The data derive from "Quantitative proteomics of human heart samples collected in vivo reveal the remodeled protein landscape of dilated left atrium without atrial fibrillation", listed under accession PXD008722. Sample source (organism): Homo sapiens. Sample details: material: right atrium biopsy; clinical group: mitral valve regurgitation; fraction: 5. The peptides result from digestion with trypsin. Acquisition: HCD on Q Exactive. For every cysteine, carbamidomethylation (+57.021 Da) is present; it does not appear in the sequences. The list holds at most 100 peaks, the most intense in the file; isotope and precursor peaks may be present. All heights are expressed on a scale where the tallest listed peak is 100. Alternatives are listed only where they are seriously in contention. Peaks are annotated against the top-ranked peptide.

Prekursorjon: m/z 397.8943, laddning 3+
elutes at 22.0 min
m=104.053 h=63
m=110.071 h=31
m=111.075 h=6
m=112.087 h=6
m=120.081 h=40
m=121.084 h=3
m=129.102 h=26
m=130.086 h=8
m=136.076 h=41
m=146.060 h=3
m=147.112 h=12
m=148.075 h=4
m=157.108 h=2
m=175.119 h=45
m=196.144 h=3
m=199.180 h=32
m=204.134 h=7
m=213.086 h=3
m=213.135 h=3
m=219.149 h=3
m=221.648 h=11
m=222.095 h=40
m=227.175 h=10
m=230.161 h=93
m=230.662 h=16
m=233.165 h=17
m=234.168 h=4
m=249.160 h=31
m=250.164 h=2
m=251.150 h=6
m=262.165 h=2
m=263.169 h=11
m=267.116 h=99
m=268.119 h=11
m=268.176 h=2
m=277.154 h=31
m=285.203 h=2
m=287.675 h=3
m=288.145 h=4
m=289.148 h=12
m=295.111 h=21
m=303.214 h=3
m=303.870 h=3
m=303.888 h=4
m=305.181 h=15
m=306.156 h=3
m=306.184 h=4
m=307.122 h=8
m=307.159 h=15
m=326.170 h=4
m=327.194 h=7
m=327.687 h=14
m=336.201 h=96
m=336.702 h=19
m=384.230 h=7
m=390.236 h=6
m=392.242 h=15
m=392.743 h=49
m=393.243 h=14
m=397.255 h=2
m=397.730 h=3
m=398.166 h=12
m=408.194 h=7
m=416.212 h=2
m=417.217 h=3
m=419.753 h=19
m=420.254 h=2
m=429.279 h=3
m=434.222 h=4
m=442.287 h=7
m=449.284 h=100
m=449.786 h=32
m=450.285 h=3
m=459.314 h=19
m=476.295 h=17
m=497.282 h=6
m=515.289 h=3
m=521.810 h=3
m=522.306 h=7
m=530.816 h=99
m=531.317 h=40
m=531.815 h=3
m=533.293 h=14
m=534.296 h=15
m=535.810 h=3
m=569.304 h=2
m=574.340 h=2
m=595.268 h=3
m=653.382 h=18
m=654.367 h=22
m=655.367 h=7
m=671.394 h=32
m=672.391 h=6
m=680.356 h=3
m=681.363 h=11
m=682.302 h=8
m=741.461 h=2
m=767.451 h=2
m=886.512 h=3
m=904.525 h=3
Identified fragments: 175.119 y(1) +R, 459.314 y(3) +KR, 230.161 y(3)^2, 574.340 y(4) +D, 287.675 y(4)^2, 671.394 y(5) +P, 336.201 y(5)^2, 392.743 y(6)^2 +L, 262.165 y(6)^3, 449.284 y(7)^2 +L, 530.816 y(8)^2 +Y, 295.111 b(2) +MY, 408.194 b(3) +L, 157.108 y(1)-H2O, 442.287 y(3)-NH3, 221.648 y(3)-NH3^2, 653.382 y(5)-H2O, 654.367 y(5)-NH3, 327.194 y(5)-H2O^2, 327.687 y(5)-NH3^2, 767.451 y(6)-NH3, 384.230 y(6)-NH3^2, 521.810 y(8)-H2O^2, 522.306 y(8)-NH3^2, 267.116 a(2), 199.180 internal LL-CO, 213.086 internal PD, 227.175 internal LL, 249.160 internal YL-CO, 277.154 internal YL, 285.203 internal KR, 326.170 internal LPD, 390.236 internal YLL, 497.282 internal PDKR, 104.053 imm. M, 112.087 imm. R-NH3, 136.076 imm. Y, 230.662 y(3)^2+i, 250.164 internal YL-CO+i, 268.119 a(2)+i, 336.702 y(5)^2+i, 393.243 y(6)^2+i, 449.786 y(7)^2+i, 450.285 y(7)^2+2i, 531.317 y(8)^2+i, 531.815 y(8)^2+2i, 655.367 y(5)-NH3+i
Peptide matches:
- MYLLPDKRR - secure
Mods: none | Chemical formula: C53H90N16O13S | Calculated monoisotopic mass: 1190.6594 Da | Precursor mass error: +1.4 ppm | Share of listed intensity explained: 72% | Backbone bonds with an ion: 7 of 8 | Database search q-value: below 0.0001 | Protein: Extended synaptotagmin-2 (ESYT2, A0FGR8) | Taxon: Homo sapiens | Precursor neutral mass: 1190.661 Da